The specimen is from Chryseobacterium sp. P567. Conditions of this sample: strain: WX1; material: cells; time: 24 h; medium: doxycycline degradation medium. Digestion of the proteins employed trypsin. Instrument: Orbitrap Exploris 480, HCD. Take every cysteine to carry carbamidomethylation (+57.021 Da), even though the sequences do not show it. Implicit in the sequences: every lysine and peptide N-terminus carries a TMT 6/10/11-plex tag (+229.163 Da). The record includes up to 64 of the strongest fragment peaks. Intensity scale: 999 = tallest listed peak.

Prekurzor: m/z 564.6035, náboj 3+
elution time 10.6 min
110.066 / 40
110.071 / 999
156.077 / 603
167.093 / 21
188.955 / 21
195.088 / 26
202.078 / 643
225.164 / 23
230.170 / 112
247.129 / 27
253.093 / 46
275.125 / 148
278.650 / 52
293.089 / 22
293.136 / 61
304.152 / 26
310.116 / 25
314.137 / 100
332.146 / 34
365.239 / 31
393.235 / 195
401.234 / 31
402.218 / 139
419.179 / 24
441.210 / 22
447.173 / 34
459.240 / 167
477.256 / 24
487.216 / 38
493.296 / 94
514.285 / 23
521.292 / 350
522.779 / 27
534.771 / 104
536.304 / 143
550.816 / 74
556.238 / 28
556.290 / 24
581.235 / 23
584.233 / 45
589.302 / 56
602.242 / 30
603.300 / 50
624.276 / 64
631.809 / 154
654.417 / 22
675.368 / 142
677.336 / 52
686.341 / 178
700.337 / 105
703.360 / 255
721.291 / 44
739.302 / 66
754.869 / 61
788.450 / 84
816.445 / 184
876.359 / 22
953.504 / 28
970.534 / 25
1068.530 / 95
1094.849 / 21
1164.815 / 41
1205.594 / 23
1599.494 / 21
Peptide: GN(deam)GPFLHDHGHHH, 90%; alternatively GN(deam)GPFIHDHGHHH, 10%
Mass alone cannot separate the I and L versions.
Elemental formula: C72[13C]4H103N24[15N]O20
Precursor mass error: -1.7 ppm
Bonds covered: 11 of 12
Residues whose order the peaks leave open: G1-N2
Fragment annotation (top candidate): 156.08 -> y1 +H | 293.14 -> y2 +H | 487.22 -> y4 +GH | 624.28 -> y5 +H | 739.30 -> y6 +D | 876.36 -> y7 +H | 402.22 -> b2 +GN(deam) | 459.24 -> b3 +G | 556.29 -> b4 +P | 703.36 -> b5 +F | 816.45 -> b6 +L | 953.50 -> b7 +H | 477.26 -> b7^2 | 1068.53 -> b8 +D | 534.77 -> b8^2 | 1205.59 -> b9 +H | 603.30 -> b9^2 | 631.81 -> b10^2 +G | 700.34 -> b11^2 +H | 275.13 -> y2-18 | 721.29 -> y6-18 | 686.34 -> b5-17 | 675.37 -> a5 | 788.45 -> a6 | 167.09 -> internal HG-28 | 195.09 -> internal HG | 253.09 -> internal HD | 310.12 -> internal DHG | 332.15 -> internal HGH | 447.17 -> internal HDHG | 110.07 -> imm(H) | 230.17 -> cleaved tag